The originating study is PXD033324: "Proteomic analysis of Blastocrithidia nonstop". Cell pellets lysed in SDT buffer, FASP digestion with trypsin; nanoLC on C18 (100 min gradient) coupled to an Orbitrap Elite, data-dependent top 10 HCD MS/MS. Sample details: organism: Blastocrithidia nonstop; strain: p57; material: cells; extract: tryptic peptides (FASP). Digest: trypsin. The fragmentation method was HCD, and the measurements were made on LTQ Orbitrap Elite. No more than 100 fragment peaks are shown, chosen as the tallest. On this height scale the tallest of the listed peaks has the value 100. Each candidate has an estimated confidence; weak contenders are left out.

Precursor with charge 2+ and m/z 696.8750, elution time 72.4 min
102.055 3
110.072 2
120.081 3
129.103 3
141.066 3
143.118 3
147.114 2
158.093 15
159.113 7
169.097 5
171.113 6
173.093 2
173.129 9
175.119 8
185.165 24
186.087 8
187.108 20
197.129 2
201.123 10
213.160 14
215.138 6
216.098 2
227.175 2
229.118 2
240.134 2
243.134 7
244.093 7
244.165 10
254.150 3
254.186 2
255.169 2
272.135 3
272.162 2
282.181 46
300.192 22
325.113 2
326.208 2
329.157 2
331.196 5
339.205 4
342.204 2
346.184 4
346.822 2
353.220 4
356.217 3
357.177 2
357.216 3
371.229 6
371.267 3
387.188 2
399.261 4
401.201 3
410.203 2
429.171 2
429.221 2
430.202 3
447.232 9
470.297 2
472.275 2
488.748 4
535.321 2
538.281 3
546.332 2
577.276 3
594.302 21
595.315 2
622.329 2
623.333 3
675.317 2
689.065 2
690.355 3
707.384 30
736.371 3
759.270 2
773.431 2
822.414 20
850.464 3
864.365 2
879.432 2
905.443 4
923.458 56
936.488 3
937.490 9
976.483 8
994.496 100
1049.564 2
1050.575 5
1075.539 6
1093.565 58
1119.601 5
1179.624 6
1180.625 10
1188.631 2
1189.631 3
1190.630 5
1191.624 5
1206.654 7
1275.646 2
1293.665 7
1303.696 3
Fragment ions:
  120.081 imm. F
  143.118 int VA-CO
  158.093 y1-NH3
  159.113 a2
  169.097 b2-H2O
  171.113 int VA
  173.093 int AT
  173.129 int SI-CO
  175.119 y1
  185.165 int IV-CO
  187.108 b2
  201.123 int SI
  213.160 int IV
  229.118 int DI
  254.150 int VAT-H2O
  272.135 y2-NH3
  272.162 int VAT
  282.181 b3-H2O
  300.192 b3
  329.157 y3-NH3
  346.184 y3
  371.229 int SIVA
  371.267 a4
  387.188 int VATD
  399.261 b4
  401.201 int ATDI
  429.221 y4-H2O
  430.202 y4-NH3
  447.232 y4
  470.297 b5
  488.748 y9-H2O(2+)
  538.281 y10-H2O(2+)
  577.276 y5-NH3
  594.302 y5
  595.315 y11-NH3(2+)
  690.355 y6-NH3
  707.384 y6
  822.414 y7
  905.443 y8-H2O
  923.458 y8
  976.483 y9-H2O
  994.496 y9
  1093.565 y10
  1188.631 y11-H2O
  1189.631 y11-NH3
  1206.654 y11
Top hit: VSIVATDIFTGNR 99%
Elemental formula: C61H101N17O20 | Share of listed intensity explained: 75% | Precursor neutral mass: 1391.735 Da